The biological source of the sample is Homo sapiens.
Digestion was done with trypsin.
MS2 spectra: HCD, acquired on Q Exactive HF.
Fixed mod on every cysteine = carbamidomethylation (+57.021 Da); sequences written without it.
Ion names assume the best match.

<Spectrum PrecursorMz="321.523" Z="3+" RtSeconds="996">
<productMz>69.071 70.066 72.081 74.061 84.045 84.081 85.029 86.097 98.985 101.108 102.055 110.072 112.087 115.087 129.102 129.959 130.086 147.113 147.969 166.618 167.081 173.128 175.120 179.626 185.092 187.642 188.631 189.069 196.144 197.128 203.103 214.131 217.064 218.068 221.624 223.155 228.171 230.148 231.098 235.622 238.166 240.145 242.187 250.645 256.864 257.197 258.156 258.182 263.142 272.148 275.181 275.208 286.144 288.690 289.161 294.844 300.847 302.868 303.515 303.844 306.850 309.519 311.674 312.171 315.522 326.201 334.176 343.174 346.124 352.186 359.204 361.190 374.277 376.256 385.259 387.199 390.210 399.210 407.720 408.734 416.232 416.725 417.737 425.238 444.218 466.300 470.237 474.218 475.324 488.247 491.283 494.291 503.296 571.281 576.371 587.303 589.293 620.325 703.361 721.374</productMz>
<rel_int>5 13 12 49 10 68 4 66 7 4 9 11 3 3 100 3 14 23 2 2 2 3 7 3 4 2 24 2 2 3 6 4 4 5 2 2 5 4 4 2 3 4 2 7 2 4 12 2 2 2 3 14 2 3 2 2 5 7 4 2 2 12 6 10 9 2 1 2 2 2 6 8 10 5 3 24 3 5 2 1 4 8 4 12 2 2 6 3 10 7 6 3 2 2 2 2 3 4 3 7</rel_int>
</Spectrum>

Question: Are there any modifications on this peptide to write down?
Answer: No, there is none to report.

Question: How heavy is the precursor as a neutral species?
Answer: 961.547 Da, found by subtracting 1.00728 from the m/z and multiplying the difference by 3.

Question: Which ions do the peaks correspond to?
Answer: 147.11 -> y1, 74.06 -> y1++, 275.21 -> y2, 374.28 -> y3, 187.64 -> y3++, 475.32 -> y4, 238.17 -> y4++, 576.37 -> y5, 288.69 -> y5++, 258.16 -> b2, 387.20 -> b3, 488.25 -> b4, 589.29 -> b5, 408.73 -> b7++, 129.10 -> y1-H2O, 130.09 -> y1-NH3, 257.20 -> y2-H2O, 258.18 -> y2-NH3, 240.15 -> b2-H2O, 470.24 -> b4-H2O, 235.62 -> b4-H2O++, 571.28 -> b5-H2O, 286.14 -> b5-H2O++, 359.20 -> a3, 315.52 -> parent-H2O+++, 72.08 -> imm(V), 84.05 -> imm(E-H2O), 84.08 -> imm(K-NH3), 101.11 -> imm(K), 102.06 -> imm(E), 112.09 -> imm(R-NH3)

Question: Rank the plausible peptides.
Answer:
* RTETTVKK (probable, 90%)

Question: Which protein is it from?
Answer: Catenin delta-1 (CTNND1, O60716), residues 136 to 143.

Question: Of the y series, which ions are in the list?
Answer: y1, y2, y3, y4 and y5.

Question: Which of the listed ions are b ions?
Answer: b2, b3, b4, b5 and b7.